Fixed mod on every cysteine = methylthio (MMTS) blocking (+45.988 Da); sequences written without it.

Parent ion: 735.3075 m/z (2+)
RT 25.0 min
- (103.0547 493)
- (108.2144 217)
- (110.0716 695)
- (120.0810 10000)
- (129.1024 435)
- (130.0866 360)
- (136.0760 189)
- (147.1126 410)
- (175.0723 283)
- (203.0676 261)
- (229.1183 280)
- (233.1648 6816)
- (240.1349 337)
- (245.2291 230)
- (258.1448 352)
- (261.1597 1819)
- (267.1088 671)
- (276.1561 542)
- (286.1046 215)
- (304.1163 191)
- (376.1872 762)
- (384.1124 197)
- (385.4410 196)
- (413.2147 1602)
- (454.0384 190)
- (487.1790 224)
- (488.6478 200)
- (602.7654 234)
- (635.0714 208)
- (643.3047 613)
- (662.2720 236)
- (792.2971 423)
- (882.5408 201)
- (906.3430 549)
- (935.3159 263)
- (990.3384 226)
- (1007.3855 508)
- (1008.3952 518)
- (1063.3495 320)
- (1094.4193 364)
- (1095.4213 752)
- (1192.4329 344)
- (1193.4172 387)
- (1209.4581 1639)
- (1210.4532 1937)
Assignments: 110.0716 (immonium H), 120.0810 (immonium F), 129.1024 (y1-H2O), 130.0866 (y1-NH3), 147.1126 (y1), 175.0723 (DS-CO internal), 203.0676 (DS internal), 229.1183 (LD internal), 233.1648 (a2), 258.1448 (y2-H2O), 261.1597 (b2), 267.1088 (EH internal), 276.1561 (y2), 286.1046 (DST-H2O internal), 304.1163 (DST internal), 376.1872 (b3), 413.2147 (y3), 643.3047 (y5), 792.2971 (y6), 906.3430 (y7), 1007.3855 (y8), 1008.3952 (y8 isotope), 1094.4193 (y9), 1192.4329 (y10-NH3), 1209.4581 (y10), 1210.4532 (y10 isotope)
Ranking: {"FLDSTNCTEHEK": 0.99}
PTMs: only the fixed ones
Molecular formula: C60H92N16O23S2
Monoisotopic mass: 1468.5963 Da
Error: +2.8 ppm
Matched intensity: 86%
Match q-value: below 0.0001
From protein: Muscle LIM protein 1 (LOC103505787, A0A3Q0IQ10)
Precursor neutral mass: 1468.600 Da
Order not shown by the fragments: F1-L2, T8-E9

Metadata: Sample source (organism): Diaphorina citri. Digestion: trypsin. Spectra were acquired on Q Exactive.